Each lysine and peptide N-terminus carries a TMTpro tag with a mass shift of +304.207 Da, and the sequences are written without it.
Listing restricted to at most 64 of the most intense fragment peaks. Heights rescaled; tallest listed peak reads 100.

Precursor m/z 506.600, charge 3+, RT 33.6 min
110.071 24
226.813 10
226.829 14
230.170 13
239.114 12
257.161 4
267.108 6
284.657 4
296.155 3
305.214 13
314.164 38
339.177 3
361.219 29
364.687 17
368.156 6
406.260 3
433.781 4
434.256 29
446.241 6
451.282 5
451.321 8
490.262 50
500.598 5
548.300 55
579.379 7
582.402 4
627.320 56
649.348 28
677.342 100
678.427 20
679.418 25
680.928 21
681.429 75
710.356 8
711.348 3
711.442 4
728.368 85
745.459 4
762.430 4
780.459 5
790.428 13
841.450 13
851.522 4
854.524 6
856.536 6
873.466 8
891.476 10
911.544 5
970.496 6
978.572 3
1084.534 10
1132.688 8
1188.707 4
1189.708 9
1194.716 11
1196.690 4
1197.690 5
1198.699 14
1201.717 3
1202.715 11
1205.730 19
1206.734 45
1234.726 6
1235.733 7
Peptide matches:
* ENEITHESVR (confidence 99%)
Mods: only the fixed ones; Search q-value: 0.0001; From protein: Probable cytosol aminopeptidase (pepA, Q6MH10); Residues whose order the peaks leave open: S8-R10
Annotation: 361.219 y3, 490.262 y4, 627.320 y5, 314.164 y5^2, 728.368 y6, 364.687 y6^2, 841.450 y7, 970.496 y8, 1084.534 y9, 434.256 b1, 548.300 b2, 677.342 b3, 790.428 b4, 891.476 b5, 257.161 y2-NH3, 710.356 y6-H2O, 711.348 y6-NH3, 873.466 b5-H2O, 406.260 a1, 649.348 a3, 762.430 a4, 500.598 parent-H2O^3, 239.114 TH internal, 267.108 HE internal, 368.156 THE internal, 110.071 immonium H, 305.214 whole tag

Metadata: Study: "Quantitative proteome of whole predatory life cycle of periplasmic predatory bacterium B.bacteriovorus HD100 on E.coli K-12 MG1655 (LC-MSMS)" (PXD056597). Taxon: Bdellovibrio bacteriovorus HD100. Sample conditions: strain: HD100 and K-12 MG1655; material: cell pellet; genotype: wild type; medium: Ca/HEPES buffer. Digestion of the proteins employed trypsin. Source instrument: Orbitrap Fusion Lumos.